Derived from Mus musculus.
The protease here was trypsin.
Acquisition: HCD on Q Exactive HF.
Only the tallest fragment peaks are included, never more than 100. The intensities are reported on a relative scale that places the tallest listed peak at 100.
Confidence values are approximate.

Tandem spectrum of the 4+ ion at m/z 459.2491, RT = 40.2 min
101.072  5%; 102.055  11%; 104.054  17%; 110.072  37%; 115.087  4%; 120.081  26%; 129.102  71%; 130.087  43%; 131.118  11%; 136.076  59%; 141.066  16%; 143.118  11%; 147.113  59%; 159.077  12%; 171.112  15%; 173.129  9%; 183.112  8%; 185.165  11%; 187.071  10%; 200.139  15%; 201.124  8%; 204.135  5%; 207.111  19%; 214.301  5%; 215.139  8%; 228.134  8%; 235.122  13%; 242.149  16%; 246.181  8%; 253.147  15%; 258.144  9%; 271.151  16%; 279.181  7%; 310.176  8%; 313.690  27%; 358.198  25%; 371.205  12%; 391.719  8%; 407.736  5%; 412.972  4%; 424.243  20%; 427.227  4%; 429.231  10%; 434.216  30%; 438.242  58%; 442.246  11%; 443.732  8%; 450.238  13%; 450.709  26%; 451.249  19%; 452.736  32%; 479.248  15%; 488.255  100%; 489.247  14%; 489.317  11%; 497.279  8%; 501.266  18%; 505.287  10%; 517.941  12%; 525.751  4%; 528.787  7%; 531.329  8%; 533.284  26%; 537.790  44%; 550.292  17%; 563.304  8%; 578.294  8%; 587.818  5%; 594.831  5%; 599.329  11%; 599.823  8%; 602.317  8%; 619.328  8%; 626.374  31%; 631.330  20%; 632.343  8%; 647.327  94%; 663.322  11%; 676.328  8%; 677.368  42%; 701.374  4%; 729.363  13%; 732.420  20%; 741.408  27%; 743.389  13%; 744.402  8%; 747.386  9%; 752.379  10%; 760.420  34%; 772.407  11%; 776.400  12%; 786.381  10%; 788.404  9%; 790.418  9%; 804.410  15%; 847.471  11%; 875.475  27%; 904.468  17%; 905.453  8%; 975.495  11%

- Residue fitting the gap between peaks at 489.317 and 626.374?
  Observed difference: 137.057. Matching residue: histidine (H). Residue mass: 137.059.

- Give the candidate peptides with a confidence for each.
  NRYVNIVAYDHSRVK (99%)

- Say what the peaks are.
  488.255: y8^2, 647.327: b5, 129.102: y1-H2O, 136.076: imm. Y, 147.113: y1, 537.790: y9^2, 130.087: y1-NH3, 110.072: imm. H, 760.420: b6, 452.736: y7^2, 626.374: y5, 434.216: b3, 313.690: y5^2, 741.408: y6, 533.284: b4, 732.420: a6, 904.468: y7, 271.151: b2, 200.139: int NI-CO, 171.112: int VA, 479.248: y8-H2O^2, 743.389: b6-NH3, 371.205: y6^2, 143.118: int VA-CO, 489.317: y4, 975.495: y8, 786.381: b13-NH3^2, 505.287: a4, 258.144: b4-H2O^2, 563.304: b14^3, 443.732: y7-H2O^2, 619.328: a5, 228.134: int NI, 246.181: y2, 528.787: y9-H2O^2

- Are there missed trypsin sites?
  2, on the C-terminal side of R2 and R13.

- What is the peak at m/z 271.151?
  That's b2 at m/z 271.151, in other words the first 2 residues (NR), charge 1+.